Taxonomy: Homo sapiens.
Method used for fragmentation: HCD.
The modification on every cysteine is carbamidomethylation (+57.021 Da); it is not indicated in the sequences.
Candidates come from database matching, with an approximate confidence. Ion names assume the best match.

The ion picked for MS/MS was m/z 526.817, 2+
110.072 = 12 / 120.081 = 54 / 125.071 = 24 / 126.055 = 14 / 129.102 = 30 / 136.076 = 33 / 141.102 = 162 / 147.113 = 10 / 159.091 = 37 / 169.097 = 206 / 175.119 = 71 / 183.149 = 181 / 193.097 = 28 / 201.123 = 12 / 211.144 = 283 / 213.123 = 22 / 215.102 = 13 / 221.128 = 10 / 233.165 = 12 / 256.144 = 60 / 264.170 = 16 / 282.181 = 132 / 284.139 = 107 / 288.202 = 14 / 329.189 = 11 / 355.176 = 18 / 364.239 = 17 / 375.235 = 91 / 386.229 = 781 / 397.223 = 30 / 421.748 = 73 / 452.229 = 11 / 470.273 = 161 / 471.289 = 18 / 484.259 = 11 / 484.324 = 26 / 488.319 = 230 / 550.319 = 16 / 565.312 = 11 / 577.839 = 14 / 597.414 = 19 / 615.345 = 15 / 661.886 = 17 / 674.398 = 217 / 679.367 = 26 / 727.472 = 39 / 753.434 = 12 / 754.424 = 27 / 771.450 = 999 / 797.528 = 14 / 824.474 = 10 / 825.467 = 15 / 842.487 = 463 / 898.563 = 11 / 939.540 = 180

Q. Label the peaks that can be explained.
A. 141.10 is int. PA-CO; 159.09 is Imm-W; 169.10 is int. PA; 175.12 is y(1)+; 183.15 is a(2)+; 201.12 is int. IS; 211.14 is b(2)+; 256.14 is int. PW-CO; 264.17 is b(3)-H2O+; 282.18 is b(3)+; 284.14 is int. PW; 288.20 is y(2)+; 329.19 is y(5)-NH3++; 355.18 is int. APW; 375.24 is y(3)+; 386.23 is y(6)++; 397.22 is int. PWI; 421.75 is y(7)++; 452.23 is int. PAPW; 470.27 is y(8)++; 471.29 is y(4)-NH3+; 488.32 is y(4)+; 565.31 is b(5)+; 674.40 is y(5)+; 753.43 is y(6)-H2O+; 754.42 is y(6)-NH3+; 771.45 is y(6)+; 824.47 is y(7)-H2O+; 825.47 is y(7)-NH3+; 842.49 is y(7)+; 939.54 is y(8)+

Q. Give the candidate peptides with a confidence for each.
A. {"LPAPWISLR": "confident, 99%"}

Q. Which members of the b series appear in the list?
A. b2, b3 and b5.

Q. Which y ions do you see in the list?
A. y1, y2, y3, y4, y5, y6, y7 and y8.